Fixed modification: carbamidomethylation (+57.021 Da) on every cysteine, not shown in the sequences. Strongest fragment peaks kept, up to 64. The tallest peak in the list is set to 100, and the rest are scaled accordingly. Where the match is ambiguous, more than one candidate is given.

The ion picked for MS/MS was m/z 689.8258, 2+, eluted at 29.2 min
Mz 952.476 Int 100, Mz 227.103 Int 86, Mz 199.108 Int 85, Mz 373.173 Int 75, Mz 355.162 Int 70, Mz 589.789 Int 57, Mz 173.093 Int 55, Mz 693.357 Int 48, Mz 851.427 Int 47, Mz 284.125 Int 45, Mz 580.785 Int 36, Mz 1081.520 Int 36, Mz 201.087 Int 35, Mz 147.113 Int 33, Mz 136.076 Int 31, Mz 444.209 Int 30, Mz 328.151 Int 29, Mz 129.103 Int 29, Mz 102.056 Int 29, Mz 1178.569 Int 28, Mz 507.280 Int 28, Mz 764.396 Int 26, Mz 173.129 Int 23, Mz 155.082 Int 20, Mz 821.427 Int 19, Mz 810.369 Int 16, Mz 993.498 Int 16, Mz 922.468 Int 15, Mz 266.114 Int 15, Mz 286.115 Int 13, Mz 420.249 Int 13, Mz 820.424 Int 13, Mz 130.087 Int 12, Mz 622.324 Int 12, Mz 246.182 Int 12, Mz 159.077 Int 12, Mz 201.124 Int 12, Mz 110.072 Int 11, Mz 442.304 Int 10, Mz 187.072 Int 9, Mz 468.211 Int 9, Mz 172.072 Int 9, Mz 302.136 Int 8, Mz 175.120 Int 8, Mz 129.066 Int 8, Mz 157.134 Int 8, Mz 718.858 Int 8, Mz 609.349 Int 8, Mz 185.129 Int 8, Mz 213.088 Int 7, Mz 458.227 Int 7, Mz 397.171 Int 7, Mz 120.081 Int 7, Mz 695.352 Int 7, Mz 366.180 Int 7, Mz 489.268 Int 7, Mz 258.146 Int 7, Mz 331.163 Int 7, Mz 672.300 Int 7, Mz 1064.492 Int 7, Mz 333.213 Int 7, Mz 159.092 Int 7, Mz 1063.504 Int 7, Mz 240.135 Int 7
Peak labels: [(147.113, "y1"), (246.182, "y2"), (333.213, "y3"), (420.249, "y4"), (507.280, "y5"), (693.357, "y6"), (764.396, "y7"), (851.427, "y8"), (952.476, "y9"), (1081.520, "y10"), (1178.569, "y11"), (589.789, "y11^2"), (201.087, "b2"), (129.103, "y1-18"), (130.087, "y1-17"), (489.268, "y5-18"), (1063.504, "y10-18"), (1064.492, "y10-17"), (580.785, "y11-18^2"), (173.093, "a2"), (159.077, "internal-SA"), (199.108, "internal-EP-28"), (227.103, "internal-EP"), (328.151, "internal-PET"), (672.300, "internal-PETSAW"), (102.056, "immonium E"), (159.092, "immonium W")]
Rank 1: AEPETSAWSSSVK
Conf.: 99%
Modifications: none
Molecular formula: C59H91N15O23
Share of listed intensity explained: 60%
Bond coverage: 11 of 12
Observed mass: 1377.637 Da
Order taken from the database: A1-E2

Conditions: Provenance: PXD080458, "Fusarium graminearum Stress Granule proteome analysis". The sample originates from Fusarium graminearum. Conditions of this sample: extract: stress granule-enriched fraction. Protease for the digest: trypsin. Measurements were performed with Q Exactive as the instrument.